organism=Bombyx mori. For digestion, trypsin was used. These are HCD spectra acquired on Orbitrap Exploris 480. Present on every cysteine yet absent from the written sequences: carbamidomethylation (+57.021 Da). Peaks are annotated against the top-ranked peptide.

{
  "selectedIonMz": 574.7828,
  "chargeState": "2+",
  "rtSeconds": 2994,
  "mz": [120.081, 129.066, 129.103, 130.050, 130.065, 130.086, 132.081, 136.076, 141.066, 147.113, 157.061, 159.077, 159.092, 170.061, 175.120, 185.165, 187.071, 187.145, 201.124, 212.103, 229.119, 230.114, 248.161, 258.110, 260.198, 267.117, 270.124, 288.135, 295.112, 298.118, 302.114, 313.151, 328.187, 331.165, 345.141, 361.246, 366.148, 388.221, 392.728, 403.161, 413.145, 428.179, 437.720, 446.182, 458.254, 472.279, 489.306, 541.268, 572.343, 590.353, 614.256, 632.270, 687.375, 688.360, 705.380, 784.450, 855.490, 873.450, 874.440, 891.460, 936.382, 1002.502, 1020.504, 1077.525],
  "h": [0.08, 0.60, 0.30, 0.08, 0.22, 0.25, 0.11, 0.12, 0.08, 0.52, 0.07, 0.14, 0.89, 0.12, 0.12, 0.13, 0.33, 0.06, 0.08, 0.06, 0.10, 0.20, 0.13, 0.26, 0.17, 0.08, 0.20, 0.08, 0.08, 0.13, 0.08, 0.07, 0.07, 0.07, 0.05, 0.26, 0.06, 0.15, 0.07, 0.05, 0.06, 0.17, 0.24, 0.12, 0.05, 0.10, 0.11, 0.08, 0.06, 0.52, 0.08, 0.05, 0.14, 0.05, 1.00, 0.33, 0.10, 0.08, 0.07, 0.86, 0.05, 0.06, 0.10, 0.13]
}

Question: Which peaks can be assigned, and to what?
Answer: y1 +K at 147.113, y2 +I at 260.198, y3 +T at 361.246, y4 +Q at 489.306, y5 +T at 590.353, y6 +D at 705.380, y7 +W at 891.460, y8 +E at 1020.504, y9 +G at 1077.525, b2 +AG at 129.066, b3 +E at 258.110, y1-H2O at 129.103, y1-NH3 at 130.086, y4-NH3 at 472.279, y5-H2O at 572.343, y6-H2O at 687.375, y6-NH3 at 688.360, y7-H2O at 873.450, y7-NH3 at 874.440, y7-NH3++ at 437.720, a3 at 230.114, internal GE-CO at 159.077, internal GE at 187.071, internal WD at 302.114, internal TQT-H2O at 313.151, internal TQT at 331.165, internal DTQ at 345.141, internal WDT at 403.161, imm W at 159.092

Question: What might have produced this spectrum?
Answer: AGEWDTQTIK, 0.99

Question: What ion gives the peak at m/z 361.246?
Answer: The m/z 361.246 peak is y3, meaning the last 3 residues (TIK), charge 1+.